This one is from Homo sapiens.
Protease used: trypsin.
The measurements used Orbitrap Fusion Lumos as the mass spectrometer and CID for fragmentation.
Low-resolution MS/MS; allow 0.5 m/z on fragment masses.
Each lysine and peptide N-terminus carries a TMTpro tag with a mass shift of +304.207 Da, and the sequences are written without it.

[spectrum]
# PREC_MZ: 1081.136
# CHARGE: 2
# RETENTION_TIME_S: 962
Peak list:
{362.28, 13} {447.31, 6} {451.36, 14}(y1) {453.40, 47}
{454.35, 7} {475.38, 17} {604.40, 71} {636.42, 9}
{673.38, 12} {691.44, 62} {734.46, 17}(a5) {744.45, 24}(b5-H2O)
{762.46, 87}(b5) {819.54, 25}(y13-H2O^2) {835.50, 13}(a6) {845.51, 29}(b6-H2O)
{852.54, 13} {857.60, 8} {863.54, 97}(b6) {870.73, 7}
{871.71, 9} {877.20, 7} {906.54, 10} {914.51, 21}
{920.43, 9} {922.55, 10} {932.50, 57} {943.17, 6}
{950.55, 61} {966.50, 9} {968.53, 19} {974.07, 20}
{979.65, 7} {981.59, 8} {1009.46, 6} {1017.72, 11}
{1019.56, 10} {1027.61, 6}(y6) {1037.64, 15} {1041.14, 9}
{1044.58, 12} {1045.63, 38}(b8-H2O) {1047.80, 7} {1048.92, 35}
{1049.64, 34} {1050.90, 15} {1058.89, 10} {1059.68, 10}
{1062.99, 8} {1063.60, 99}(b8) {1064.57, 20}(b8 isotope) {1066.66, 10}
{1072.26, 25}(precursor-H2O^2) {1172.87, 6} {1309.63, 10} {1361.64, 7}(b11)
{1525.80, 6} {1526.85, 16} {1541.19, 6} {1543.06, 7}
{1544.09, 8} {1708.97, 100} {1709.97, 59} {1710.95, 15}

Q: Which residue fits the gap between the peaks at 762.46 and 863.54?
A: The observed gap, 101.08, agrees with the residue mass of threonine (T), 101.05.

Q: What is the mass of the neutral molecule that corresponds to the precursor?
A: 2160.257 Da = 2 × (m/z − 1.00728).

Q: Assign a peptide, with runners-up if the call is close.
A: NSAGQTLSAVQLHVK
Reliability: very likely

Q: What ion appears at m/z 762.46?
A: m/z 762.46 corresponds to b5, i.e. the first 5 residues (NSAGQ), charge 1+.

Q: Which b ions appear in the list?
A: b5, b6, b8 and b11.

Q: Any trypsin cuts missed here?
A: Count: 0.

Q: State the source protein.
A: Obscurin-like protein 1 (OBSL1, O75147), residues 323 to 337.